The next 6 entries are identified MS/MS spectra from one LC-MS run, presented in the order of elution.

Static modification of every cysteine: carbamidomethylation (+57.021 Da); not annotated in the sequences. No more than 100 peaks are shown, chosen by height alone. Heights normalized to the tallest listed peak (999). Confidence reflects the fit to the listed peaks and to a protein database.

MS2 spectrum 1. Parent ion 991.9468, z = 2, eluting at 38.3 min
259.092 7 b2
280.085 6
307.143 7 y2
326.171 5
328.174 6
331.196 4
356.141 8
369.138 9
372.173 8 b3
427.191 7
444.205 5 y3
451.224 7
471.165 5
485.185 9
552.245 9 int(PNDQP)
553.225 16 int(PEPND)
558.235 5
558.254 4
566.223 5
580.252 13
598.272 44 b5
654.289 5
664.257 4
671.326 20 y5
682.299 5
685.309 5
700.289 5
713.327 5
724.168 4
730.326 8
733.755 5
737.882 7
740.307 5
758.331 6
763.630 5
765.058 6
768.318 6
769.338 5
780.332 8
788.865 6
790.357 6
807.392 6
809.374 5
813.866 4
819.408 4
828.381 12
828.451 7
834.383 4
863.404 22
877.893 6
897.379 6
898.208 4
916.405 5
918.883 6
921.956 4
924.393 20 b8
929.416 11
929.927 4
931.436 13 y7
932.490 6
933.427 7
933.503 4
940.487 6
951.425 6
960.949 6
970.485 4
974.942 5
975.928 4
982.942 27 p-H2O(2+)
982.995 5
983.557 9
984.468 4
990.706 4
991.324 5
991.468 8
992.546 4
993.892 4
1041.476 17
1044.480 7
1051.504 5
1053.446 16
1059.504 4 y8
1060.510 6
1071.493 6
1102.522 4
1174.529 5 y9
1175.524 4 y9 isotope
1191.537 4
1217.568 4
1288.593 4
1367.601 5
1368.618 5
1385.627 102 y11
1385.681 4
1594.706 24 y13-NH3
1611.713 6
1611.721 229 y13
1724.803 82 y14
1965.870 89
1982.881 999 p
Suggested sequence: EELPEPNDQPYINHCK
Posterior probability: 0.90
Not ruled out: nothing close

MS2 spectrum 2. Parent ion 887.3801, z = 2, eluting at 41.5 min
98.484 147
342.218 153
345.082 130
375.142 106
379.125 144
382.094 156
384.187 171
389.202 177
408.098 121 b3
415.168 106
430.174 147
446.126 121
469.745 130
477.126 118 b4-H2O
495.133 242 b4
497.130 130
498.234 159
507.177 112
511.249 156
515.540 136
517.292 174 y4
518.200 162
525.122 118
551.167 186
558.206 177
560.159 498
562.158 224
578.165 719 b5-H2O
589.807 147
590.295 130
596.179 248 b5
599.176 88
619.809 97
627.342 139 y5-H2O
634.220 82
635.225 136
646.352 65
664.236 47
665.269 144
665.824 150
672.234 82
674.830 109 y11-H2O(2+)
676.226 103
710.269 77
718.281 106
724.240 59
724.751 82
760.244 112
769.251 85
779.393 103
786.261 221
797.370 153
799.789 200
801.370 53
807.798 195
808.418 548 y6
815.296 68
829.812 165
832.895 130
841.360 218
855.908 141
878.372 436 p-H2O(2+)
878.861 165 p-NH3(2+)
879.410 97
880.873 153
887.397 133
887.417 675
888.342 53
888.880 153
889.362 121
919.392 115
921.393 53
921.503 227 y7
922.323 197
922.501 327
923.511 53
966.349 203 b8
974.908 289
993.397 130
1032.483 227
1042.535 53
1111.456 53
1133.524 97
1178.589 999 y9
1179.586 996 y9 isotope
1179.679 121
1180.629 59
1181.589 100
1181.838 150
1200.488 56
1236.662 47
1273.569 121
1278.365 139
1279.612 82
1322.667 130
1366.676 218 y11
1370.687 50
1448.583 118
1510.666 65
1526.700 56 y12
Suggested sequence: SCCSTPCLYQEQLK
Posterior probability: 0.99
Not ruled out: nothing close

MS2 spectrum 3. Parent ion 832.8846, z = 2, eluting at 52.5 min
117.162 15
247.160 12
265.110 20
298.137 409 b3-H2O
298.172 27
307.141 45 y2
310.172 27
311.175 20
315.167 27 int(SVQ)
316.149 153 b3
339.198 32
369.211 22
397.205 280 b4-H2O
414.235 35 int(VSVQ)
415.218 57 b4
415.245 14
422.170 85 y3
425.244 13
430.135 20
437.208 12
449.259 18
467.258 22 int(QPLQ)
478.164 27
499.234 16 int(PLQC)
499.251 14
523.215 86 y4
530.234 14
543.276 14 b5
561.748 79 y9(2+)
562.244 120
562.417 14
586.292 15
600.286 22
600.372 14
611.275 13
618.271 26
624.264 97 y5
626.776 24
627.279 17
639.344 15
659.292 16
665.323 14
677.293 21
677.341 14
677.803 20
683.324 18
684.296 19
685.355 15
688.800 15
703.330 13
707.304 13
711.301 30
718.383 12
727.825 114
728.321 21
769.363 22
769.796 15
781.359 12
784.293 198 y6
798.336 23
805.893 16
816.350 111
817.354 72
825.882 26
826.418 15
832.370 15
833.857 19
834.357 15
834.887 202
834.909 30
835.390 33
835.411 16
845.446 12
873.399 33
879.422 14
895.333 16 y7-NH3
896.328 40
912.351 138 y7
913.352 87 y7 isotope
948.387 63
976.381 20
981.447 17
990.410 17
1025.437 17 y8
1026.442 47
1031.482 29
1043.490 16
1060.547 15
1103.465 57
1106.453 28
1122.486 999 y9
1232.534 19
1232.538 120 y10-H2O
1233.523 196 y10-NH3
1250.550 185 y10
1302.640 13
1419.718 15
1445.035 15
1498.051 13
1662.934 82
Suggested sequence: [Acetyl]-SVSVQPLQCTTDCK
Posterior probability: 0.99
Not ruled out: nothing close

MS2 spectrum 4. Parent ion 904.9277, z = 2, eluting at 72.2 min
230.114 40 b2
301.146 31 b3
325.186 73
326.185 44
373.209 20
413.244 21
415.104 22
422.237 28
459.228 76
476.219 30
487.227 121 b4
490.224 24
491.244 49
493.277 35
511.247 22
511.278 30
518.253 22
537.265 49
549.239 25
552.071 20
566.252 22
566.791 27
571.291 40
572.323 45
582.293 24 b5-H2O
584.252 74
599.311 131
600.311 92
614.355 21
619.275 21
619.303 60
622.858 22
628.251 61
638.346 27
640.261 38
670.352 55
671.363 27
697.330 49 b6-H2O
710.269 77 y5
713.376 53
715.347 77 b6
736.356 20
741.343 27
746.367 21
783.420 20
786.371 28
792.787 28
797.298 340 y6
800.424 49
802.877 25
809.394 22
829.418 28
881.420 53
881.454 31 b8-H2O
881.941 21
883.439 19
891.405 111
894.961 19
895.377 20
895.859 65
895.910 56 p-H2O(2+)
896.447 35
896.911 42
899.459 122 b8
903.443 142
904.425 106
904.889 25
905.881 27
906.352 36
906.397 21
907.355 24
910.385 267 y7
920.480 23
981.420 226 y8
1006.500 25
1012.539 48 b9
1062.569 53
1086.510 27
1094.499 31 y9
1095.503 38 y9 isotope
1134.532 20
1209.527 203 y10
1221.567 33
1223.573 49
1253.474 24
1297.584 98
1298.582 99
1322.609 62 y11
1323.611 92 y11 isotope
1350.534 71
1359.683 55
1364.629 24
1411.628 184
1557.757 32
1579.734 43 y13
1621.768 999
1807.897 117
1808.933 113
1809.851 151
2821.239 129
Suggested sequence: TQAWLDLAISCCSQR
Posterior probability: 0.99
Not ruled out: nothing close

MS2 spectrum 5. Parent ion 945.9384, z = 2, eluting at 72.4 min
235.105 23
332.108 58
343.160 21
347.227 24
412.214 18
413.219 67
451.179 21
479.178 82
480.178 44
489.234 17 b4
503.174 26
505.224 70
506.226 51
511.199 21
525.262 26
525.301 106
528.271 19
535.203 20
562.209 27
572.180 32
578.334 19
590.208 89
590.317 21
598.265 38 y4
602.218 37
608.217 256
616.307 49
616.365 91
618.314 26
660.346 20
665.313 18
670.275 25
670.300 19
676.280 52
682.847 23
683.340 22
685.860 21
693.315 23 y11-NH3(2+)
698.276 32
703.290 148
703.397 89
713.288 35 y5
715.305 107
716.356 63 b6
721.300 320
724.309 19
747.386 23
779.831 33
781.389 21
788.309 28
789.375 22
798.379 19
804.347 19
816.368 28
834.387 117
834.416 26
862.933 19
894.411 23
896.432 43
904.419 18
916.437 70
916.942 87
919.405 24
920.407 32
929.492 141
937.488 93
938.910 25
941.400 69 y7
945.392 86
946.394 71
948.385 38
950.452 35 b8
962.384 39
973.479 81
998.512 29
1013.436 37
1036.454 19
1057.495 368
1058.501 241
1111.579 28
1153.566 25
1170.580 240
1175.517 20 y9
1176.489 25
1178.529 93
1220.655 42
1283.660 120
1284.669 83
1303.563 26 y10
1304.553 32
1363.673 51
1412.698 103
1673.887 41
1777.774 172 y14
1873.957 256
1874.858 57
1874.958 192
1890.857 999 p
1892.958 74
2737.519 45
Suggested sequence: IPYDVQYADIDYMER
Posterior probability: 0.90
Not ruled out: nothing close

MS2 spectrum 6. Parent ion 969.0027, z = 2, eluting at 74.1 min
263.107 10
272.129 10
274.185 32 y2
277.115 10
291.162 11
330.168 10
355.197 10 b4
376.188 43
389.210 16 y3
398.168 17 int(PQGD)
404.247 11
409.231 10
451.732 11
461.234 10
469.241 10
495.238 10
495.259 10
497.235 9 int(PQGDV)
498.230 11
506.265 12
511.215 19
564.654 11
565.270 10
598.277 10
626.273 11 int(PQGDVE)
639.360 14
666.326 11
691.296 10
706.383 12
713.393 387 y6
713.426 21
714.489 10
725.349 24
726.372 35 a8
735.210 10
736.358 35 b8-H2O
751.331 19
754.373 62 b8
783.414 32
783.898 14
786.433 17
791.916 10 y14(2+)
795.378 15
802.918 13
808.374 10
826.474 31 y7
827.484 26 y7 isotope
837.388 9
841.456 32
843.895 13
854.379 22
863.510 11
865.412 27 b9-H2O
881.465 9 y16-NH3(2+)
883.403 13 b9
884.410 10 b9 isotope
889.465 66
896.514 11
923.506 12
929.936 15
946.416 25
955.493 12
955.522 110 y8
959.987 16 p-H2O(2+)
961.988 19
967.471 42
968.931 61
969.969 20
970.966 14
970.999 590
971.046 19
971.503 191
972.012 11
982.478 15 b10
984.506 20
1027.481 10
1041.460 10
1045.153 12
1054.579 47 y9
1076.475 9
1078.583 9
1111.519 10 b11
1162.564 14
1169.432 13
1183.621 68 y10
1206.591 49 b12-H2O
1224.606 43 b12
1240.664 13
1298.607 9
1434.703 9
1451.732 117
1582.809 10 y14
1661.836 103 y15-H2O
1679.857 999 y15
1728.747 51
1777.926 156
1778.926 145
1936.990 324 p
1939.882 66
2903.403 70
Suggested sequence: ASVPQGDVEVEIPNLDVR
Posterior probability: 0.99
Not ruled out: nothing close

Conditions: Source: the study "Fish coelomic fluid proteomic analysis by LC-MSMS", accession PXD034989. Digestion of the proteins employed trypsin. The experiment used timsTOF Pro as its mass spectrometer.